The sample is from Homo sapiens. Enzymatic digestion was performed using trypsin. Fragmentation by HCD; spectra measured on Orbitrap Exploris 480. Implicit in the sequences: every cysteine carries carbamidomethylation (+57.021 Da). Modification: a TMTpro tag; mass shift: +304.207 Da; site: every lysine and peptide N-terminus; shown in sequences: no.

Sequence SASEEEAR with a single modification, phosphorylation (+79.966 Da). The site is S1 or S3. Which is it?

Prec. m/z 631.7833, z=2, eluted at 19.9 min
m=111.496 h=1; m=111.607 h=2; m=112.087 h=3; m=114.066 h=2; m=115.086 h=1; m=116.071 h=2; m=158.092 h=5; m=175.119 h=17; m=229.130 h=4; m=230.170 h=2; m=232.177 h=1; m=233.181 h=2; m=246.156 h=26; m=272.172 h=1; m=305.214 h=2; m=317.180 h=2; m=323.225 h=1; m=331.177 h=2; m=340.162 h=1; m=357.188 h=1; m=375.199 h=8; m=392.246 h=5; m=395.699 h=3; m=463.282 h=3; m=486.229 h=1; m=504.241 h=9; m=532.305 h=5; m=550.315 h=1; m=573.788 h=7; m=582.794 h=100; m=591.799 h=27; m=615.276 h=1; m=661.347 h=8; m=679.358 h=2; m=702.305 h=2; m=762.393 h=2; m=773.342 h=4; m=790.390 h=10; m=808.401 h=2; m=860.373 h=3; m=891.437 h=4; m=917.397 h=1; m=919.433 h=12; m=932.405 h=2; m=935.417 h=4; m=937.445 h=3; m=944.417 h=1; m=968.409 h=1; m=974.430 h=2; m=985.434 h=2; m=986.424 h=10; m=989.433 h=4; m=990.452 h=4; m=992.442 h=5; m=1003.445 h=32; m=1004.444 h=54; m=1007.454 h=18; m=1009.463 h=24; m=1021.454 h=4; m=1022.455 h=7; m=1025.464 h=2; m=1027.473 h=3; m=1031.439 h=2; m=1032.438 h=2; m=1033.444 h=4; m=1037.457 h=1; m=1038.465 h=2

With the modification at S3, the peptide reads SAS(ph)EEEAR. Ion(s) b1 at 392.246 and b2 at 463.282: match for S3, no match for S1.

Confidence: near certain, 99%
Matched peaks:
ion	m/z
y1	175.119
y2	246.156
y3	375.199
y4	504.241
b1	392.246
b2	463.282
y1-NH3	158.092
y2-NH3	229.130
y3-H2O	357.188
y4-H2O	486.229
y5-H2O	615.276
y6-H3PO4	702.305
y7-H3PO4	773.342
b3-H3PO4	532.305
b4-H3PO4	661.347
b5-H3PO4	790.390
b6-H3PO4	919.433
precursor-H3PO4++	582.794
imm R-NH3	112.087
whole tag	305.214